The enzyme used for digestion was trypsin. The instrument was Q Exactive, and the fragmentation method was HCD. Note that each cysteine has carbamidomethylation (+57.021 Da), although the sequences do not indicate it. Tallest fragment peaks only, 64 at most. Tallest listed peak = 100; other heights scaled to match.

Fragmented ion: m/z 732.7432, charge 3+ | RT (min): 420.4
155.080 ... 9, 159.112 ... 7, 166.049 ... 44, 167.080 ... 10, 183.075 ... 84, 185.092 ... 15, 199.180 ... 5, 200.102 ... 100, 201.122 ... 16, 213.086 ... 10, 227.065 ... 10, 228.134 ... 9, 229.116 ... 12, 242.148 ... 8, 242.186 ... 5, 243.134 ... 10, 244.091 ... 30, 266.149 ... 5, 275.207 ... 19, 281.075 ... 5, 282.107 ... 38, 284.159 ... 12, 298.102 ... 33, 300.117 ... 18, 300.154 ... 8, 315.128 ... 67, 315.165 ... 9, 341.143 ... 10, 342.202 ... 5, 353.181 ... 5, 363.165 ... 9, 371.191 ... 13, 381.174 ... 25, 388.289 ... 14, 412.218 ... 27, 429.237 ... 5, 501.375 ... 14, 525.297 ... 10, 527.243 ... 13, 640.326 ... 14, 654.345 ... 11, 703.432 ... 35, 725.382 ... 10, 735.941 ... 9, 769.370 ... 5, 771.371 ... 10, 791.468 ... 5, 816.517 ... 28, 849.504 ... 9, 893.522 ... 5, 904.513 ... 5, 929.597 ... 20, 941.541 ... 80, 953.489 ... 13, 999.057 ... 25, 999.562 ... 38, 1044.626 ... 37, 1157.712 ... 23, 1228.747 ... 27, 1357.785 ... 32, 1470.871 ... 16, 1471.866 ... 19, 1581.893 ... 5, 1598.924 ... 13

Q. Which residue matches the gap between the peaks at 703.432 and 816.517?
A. They sit 113.085 apart, and that matches leucine or isoleucine (L/I) (residue mass 113.084).

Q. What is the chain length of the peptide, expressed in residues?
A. Number of residues: 20.

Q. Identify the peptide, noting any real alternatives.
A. AQDPSVQLEALDILSDILKK
Reliability: 99%

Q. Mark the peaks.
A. b2 (200.102) | b2-NH3 (183.075) | y17^2+ (941.541) | b3 (315.128) | internal DPS-H2O (282.107) | y18^2+ M+1 (999.562) | y9 (1044.626) | y6 (703.432) | b3-NH3 (298.102) | y12 (1357.785) | internal QD (244.091) | y7 (816.517) | y11 (1228.747) | internal PSVQ (412.218) | y18^2+ (999.057) | y10 (1157.712) | y8 (929.597) | y2 (275.207) | y13 M+1 (1471.866) | internal DPS (300.117) | y13 (1470.871) | internal LS (201.122) | internal PS (185.092) | y4 (501.375) | y3 (388.289) | y14 (1598.924) | internal QLE (371.191) | internal PSV (284.159) | internal LD (229.116) | internal PSVQLE (654.345) | internal DP (213.086) | internal QDP (341.143) | internal PSVQL (525.297) | internal PS-H2O (167.080) | internal LE (243.134) | y15^2+ (849.504) | y13^2+ (735.941) | internal VQ (228.134) | internal SVQ (315.165) | internal ALD (300.154) | internal QL (242.148) | internal PSV-H2O (266.149) | internal QLE-H2O (353.181) | internal LK (242.186) | internal LDI (342.202) | y14-NH3 (1581.893)